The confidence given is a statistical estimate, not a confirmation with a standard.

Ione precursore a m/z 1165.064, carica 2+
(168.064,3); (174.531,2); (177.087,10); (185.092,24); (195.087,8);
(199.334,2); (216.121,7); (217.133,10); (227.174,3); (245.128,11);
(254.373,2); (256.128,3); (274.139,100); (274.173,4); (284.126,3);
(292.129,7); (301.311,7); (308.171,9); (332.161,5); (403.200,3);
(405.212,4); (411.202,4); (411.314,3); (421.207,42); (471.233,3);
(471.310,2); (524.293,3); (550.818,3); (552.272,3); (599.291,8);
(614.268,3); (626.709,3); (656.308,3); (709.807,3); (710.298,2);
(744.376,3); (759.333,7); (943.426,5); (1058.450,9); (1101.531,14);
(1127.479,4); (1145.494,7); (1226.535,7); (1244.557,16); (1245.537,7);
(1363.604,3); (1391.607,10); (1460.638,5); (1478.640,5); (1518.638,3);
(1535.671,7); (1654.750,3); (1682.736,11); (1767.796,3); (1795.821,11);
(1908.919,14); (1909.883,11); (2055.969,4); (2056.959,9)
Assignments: y2 = 177.087, internal PS = 185.092, b2 = 195.087, internal FP-CO = 217.133, internal LI = 227.174, internal FP = 245.128, y3-H2O = 256.128, y3 = 274.139, internal YQ = 292.129, b3 = 308.171, internal FPS = 332.161, y4-H2O = 403.200, internal IYQ = 405.212, y4 = 421.207, b4 = 471.233, b5 = 599.291, b12-NH3++ = 614.268, b6 = 656.308, b15-H2O++ = 759.333, b9 = 943.426, b10 = 1058.450, b11-H2O = 1127.479, b11 = 1145.494, b12-H2O = 1226.535, b12 = 1244.557, b13 = 1391.607, b14-H2O = 1460.638, b14 = 1478.640, b15-NH3 = 1518.638, b15 = 1535.671, a16 = 1654.750, b16 = 1682.736, b17 = 1795.821, b18 = 1908.919, b19 = 2055.969, b19 M+1 = 2056.959
Best hit: GHIYQGSEADSVFSGFLIFPSA, probability 99%
PTMs: none; Calculated mass: 2328.1063 Da; Intensity explained: 80%; Backbone bonds with an ion: 17 of 21; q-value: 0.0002; Taxon: Homo sapiens; Order taken from the database: G1-H2, S7-A9, S21-A22

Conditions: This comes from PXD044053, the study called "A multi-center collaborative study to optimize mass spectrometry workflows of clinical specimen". The biological source of the sample is Homo sapiens. Digestion enzyme: trypsin. Fragmented using HCD.